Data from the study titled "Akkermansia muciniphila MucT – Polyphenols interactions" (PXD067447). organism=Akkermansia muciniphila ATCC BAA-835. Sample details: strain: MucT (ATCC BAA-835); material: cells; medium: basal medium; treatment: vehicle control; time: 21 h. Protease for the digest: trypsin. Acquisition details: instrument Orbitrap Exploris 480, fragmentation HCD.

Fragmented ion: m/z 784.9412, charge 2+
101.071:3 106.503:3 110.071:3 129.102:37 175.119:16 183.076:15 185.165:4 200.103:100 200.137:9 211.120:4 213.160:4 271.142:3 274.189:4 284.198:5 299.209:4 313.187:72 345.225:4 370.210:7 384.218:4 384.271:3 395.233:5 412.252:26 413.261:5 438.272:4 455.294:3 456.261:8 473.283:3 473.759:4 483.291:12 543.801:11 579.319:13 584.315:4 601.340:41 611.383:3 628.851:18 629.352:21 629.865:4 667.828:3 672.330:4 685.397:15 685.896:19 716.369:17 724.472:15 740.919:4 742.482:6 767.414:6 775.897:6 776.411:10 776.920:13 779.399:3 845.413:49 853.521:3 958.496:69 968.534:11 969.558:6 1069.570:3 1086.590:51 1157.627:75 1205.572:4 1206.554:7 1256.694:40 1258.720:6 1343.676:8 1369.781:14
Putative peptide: AQIVAKIEDQQAVR (confidence 99%)
Modified residues: none; Monoisotopic mass: 1567.8682 Da; Share of listed intensity explained: 83%; Backbone bonds with an ion: 12 of 13; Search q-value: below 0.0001; Protein: Pyruvate kinase (Amuc_0431, B2UNF7); Protein positions: 218-231; Taxon: Akkermansia muciniphila; Stretches of unproven order: A1-Q2
Ion assignments: [(101.07, "Q immonium"), (175.12, "y1+"), (183.08, "b2-NH3+"), (185.17, "int IV-CO"), (200.10, "b2+"), (200.14, "int AK"), (213.16, "int IV"), (274.19, "y2+"), (284.20, "int IVA"), (299.21, "int VAK"), (313.19, "b3+"), (345.23, "y3+"), (395.23, "b4-NH3+"), (412.25, "b4+"), (455.29, "a5+"), (456.26, "y4-NH3+"), (473.28, "y4+"), (483.29, "b5+"), (543.80, "y9++"), (579.32, "y10++"), (584.32, "y5-NH3+"), (601.34, "y5+"), (611.38, "b6+"), (628.85, "y11++"), (629.35, "y11++ iso1"), (685.40, "y12++"), (685.90, "y12++ iso1"), (716.37, "y6+"), (724.47, "b7+"), (740.92, "y13-NH3++"), (845.41, "y7+"), (853.52, "b8+"), (958.50, "y8+"), (968.53, "b9+"), (1069.57, "y9-NH3+"), (1086.59, "y9+"), (1157.63, "y10+"), (1256.69, "y11+"), (1369.78, "y12+")]